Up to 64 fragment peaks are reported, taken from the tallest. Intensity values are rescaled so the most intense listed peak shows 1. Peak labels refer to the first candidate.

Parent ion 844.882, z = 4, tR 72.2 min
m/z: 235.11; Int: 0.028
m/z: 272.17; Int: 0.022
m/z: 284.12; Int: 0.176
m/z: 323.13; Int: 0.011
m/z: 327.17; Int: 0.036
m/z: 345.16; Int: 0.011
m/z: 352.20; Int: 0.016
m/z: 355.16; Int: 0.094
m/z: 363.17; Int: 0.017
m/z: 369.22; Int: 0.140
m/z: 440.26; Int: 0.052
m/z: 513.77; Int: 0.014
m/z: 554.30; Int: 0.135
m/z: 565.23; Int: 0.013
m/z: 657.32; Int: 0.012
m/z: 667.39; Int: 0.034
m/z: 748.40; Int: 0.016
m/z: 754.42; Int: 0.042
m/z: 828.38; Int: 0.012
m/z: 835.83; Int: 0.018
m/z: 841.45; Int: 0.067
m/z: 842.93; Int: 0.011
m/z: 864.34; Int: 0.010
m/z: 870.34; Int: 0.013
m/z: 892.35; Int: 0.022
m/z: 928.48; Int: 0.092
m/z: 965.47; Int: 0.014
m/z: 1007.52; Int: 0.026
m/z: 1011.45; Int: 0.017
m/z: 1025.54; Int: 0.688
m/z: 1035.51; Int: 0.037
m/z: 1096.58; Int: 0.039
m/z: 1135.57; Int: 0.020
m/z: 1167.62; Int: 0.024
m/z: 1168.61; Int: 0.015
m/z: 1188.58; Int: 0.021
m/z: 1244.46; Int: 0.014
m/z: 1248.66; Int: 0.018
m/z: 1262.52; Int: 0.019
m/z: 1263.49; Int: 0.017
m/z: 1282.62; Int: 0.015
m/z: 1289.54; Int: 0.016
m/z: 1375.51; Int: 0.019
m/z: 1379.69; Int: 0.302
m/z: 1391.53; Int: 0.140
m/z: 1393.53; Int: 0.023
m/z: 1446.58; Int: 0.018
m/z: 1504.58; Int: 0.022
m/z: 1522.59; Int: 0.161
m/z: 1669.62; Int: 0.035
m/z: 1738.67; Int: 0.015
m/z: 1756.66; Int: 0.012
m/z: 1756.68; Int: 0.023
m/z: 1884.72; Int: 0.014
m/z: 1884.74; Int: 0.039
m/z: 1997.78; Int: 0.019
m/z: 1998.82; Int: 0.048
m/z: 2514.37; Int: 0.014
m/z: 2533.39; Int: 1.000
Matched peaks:
y2 +PR	272.17
y3 +P	369.22
y4 +A	440.26
y5 +N	554.30
y6 +L	667.39
y7 +S	754.42
y8 +S	841.45
y9 +S	928.48
y10 +P	1025.54
y11 +A	1096.58
y12 +A	1167.62
y14 +PD	1379.69
b2 +FS	235.11
b7	892.35
b12	1391.53
b13 +M	1522.59
b14 +F	1669.62
b15 +S	1756.68
b16 +Q	1884.74
y3-17	352.20
y10-18	1007.52
b10-18^2	565.23
b13-18	1504.58
b15-18	1738.67
int(PDA)	284.12
int(AAPS)	327.17
int(FSQ-18)	345.16
int(PDAA)	355.16
int(FSQ)	363.17
Candidate: FSEEFDHPSADEMFSQIPDAAPSSSLNAPPR
Probability correct: 99%
Modified residues: none; Calculated monoisotopic mass: 3375.4990 Da; Explained intensity: 63%; Protein match: Uncharacterized protein (SMACR_07974, A0A8S8ZUF5)

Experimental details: The sample was prepared from Sordaria macrospora. Experimental condition: strain: R19027 (wild type); genotype: wild type; genome: PRJNA391581; material: mycelium; time: 7 days; medium: BMM liquid medium; method: trypsin digestion, pH 8. Proteolysis was carried out with trypsin.